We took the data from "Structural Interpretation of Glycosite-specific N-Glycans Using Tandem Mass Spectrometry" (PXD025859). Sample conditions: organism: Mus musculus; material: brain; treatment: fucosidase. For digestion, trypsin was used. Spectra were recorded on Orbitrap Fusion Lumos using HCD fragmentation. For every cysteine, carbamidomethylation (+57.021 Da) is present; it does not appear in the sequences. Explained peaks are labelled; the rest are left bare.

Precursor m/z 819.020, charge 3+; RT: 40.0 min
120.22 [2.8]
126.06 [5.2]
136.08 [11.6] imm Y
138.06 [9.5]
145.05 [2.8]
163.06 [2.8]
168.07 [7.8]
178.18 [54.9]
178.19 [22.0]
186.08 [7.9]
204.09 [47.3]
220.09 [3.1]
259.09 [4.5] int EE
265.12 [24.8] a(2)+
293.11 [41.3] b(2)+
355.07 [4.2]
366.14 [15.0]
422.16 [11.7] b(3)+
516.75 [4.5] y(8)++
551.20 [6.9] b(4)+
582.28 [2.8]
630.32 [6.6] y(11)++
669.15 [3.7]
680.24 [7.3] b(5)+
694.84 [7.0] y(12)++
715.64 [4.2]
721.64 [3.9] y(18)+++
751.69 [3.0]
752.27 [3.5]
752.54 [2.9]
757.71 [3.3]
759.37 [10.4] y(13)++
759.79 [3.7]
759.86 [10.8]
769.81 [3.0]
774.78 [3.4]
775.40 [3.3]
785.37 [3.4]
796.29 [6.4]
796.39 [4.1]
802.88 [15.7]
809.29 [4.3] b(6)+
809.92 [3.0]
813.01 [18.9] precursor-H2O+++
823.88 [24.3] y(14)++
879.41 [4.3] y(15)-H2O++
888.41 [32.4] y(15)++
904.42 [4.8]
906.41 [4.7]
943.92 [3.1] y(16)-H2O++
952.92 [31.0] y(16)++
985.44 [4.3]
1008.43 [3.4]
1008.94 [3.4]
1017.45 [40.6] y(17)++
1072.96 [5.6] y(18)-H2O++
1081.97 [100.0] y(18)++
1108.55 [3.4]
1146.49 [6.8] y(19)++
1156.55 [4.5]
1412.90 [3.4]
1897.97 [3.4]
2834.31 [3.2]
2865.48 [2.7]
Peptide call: YEEEEEEEEGGISTQQCRPR - near certain, 99%
PTMs: only the fixed ones; Molecular formula: C98H151N29O43S; Monoisotopic mass: 2454.0241 Da; Bond coverage: 10 of 19; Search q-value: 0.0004; Protein: Prickle-like protein 2 (Prickle2, Q80Y24); Location: 503-522; Observed mass: 2454.038 Da